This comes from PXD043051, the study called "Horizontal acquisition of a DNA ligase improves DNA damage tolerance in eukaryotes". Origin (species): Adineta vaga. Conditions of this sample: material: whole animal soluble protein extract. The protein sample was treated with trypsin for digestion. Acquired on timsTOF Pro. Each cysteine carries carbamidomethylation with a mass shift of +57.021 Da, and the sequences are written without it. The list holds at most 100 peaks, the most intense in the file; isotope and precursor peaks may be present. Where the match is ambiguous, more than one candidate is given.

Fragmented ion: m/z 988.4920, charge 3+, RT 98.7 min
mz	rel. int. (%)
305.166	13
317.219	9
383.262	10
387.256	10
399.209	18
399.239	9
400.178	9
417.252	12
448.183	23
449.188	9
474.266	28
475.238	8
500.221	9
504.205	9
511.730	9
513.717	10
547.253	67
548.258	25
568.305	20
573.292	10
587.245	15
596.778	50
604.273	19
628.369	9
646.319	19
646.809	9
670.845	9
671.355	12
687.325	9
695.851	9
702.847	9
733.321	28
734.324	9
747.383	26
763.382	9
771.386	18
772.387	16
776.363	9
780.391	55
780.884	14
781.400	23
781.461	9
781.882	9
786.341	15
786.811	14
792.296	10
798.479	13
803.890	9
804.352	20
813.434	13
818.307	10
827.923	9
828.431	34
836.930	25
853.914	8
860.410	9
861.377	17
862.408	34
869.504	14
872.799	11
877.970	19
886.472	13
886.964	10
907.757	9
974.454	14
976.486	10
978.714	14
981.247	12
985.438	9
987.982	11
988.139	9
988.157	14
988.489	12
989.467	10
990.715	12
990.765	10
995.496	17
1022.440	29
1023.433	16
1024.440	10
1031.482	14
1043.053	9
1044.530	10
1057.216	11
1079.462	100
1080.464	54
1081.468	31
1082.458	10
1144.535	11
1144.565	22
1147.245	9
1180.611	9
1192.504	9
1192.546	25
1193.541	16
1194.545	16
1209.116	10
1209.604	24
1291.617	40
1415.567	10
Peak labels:
305.17	a3
399.24	y3-H2O
417.25	y3
448.18	b4
449.19	b4 13C
474.27	y4
511.73	y8^2
547.25	b5
548.26	b5 13C
587.25	b6-NH3
596.78	y10^2
604.27	b6
646.32	y11^2
702.85	y12^2
733.32	b7
734.32	b7 13C
747.38	y6
776.36	a8
786.34	b8-H2O
804.35	b8
853.91	y15^2
861.38	b9
862.41	y7
974.45	b10
988.49	p^3
995.50	y18^2
1022.44	y8
1031.48	b11
1043.05	y19-H2O^2
1079.46	y9
1080.46	y9 13C
1081.47	y9 13C2
1144.57	b12
1180.61	y22^2
1192.55	y10
1193.54	y10 13C
1194.55	y10 13C2
1209.12	y23^2
1291.62	y11
Interpretation: NAFDVGEAGLGLLTNSLVLGCDCLGEIR (low, 50%); NAFDVGEAGIGLLTNSLVLGCDCLGEIR (low, 50%)
The I/L forms fit the peaks equally well.